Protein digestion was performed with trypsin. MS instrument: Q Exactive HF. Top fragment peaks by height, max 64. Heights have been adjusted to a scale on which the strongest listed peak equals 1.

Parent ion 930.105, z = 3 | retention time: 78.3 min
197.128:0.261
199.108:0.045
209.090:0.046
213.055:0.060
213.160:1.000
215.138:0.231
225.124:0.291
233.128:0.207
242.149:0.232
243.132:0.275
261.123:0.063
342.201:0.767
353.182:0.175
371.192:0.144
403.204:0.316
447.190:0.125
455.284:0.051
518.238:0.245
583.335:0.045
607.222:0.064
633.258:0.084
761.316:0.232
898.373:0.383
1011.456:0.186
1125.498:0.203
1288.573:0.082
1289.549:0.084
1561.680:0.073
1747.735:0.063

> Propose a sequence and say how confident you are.
1) VIELQPTPYGEC[Carbamidomethyl]LYNLHQDDNNR (99%)

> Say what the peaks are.
403.204 is y3 | 633.258 is y5 | 761.316 is y6 | 898.373 is y7 | 1011.456 is y8 | 1125.498 is y9 | 1288.573 is y10 | 1561.680 is y12 | 1747.735 is y14 | 213.160 is b2 | 342.201 is b3 | 455.284 is b4 | 199.108 is int(PT) | 215.138 is int(IE-CO) | 225.124 is int(IE-H2O) | 233.128 is int(PY-CO) | 242.149 is int(LQ) | 243.132 is int(IE) | 261.123 is int(PY) | 353.182 is int(ELQ-H2O) | 371.192 is int(ELQ)

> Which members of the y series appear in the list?
y3, y5, y6, y7, y8, y9, y10, y12 and y14.

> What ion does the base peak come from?
m/z 213.160 is b2: the first 2 residues (VI), charge 1+.

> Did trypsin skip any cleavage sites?
No missed cleavages.